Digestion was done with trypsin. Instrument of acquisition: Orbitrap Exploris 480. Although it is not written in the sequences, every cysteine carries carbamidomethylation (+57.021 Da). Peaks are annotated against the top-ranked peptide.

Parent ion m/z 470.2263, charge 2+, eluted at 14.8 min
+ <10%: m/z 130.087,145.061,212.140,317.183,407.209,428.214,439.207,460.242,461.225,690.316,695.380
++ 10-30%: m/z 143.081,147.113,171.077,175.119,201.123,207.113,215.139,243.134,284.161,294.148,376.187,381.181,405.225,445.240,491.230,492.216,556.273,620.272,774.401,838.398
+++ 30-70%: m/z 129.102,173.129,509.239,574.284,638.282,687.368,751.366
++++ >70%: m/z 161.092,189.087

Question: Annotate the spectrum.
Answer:
- 129.102: y1-H2O
- 130.087: y1-NH3
- 147.113: y1
- 161.092: a2
- 171.077: b2-H2O
- 173.129: internal-SL-CO
- 189.087: b2
- 201.123: internal-SL
- 215.139: internal-LE-CO
- 243.134: internal-LE
- 284.161: b3-H2O
- 294.148: y2
- 317.183: y3-CH4SO
- 376.187: y6++
- 381.181: y3
- 445.240: y4-CH4SO
- 461.225: precursor-H2O++
- 491.230: y4-H2O
- 492.216: y4-NH3
- 509.239: y4
- 574.284: y5-CH4SO
- 620.272: y5-H2O
- 638.282: y5
- 687.368: y6-CH4SO
- 751.366: y6
- 774.401: y7-CH4SO
- 838.398: y7

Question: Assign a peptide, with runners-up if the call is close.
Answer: TSLEQSM(+15.99)K - very high, 99%

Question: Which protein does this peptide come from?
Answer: Apolipoprotein A-IV (A0A8C4DD04), residues 196 to 203.